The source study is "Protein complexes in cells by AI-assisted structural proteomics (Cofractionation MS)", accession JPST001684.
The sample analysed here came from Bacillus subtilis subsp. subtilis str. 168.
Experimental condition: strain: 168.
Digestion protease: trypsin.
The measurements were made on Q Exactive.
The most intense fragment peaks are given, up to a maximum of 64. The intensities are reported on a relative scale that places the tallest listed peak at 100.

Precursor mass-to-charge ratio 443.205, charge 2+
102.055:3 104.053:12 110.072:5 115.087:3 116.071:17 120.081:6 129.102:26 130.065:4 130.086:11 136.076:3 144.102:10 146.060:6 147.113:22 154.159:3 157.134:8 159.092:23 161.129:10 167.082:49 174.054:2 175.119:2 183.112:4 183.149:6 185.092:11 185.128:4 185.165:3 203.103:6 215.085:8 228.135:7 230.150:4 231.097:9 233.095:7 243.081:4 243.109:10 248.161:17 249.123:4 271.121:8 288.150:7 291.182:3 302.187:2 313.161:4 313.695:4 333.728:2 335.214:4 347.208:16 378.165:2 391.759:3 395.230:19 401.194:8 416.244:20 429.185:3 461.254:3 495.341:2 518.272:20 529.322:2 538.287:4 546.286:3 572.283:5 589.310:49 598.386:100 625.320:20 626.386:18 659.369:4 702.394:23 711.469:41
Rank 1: EMSE(+14.02)FTK [very likely]
Formula: C38H60N8O14S
Intensity explained: 22%
Cleavages seen: 5 of 6
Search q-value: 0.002
Observed mass: 884.395 Da
Stretches of unproven order: E1-M2
Marked peaks: a1 (102.055); imm M (104.053); imm F (120.081); y1-H2O (129.102); y1-NH3 (130.086); y1 (147.113); y2-H2O (230.150); a2 (233.095); b2-H2O (243.081); y2 (248.161); y5++ (313.161); y3 (395.230); y4 (538.287); y5 (625.320)